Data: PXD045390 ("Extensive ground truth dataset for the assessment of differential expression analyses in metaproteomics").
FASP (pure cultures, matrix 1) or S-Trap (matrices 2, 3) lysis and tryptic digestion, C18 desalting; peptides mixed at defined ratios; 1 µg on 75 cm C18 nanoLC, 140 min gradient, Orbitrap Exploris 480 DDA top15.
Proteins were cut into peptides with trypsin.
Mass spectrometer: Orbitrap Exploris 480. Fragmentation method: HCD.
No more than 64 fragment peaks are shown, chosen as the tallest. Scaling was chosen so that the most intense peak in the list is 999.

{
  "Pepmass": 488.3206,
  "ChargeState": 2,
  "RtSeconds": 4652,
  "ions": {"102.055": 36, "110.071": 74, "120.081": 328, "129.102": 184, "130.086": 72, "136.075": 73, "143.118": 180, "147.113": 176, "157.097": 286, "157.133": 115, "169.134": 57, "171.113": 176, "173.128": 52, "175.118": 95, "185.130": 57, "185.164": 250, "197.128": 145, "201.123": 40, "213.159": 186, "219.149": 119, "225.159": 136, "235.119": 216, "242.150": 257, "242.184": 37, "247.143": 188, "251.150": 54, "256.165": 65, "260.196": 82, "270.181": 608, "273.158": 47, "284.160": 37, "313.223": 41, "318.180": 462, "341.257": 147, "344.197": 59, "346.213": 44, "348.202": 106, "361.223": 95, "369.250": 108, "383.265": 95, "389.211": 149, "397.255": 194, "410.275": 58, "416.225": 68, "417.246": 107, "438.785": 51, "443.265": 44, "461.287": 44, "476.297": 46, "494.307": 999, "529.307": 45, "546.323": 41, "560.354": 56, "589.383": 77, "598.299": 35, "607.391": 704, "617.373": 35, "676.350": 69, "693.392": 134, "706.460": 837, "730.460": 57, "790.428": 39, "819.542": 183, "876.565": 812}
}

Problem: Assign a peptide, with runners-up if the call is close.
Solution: VGLVLPHLK (firm, 99%)

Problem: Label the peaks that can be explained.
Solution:
m/z 110.071: immonium H
m/z 129.102: a(2)
m/z 130.086: y(1)-NH3
m/z 143.118: int GL-CO
m/z 147.113: y(1)
m/z 157.097: b(2)
m/z 171.113: int GL
m/z 185.164: int LV-CO
m/z 213.159: int LV
m/z 235.119: int PH
m/z 242.184: a(3)
m/z 251.150: int HL
m/z 260.196: y(2)
m/z 270.181: b(3)
m/z 348.202: int LPH
m/z 369.250: b(4)
m/z 383.265: int GLVL
m/z 397.255: y(3)
m/z 410.275: y(7)++
m/z 438.785: y(8)++
m/z 461.287: int LPHL
m/z 476.297: y(4)-H2O
m/z 494.307: y(4)
m/z 607.391: y(5)
m/z 706.460: y(6)
m/z 819.542: y(7)
m/z 876.565: y(8)

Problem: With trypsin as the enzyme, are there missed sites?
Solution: Missed sites: 0.

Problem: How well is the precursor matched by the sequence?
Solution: Error in ppm: -1.1 (calculated m/z 488.3211).

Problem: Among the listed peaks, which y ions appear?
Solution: y1, y2, y3, y4, y5, y6, y7 and y8.

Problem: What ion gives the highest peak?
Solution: m/z 494.307 corresponds to y(4), i.e. the last 4 residues (PHLK), charge 1+.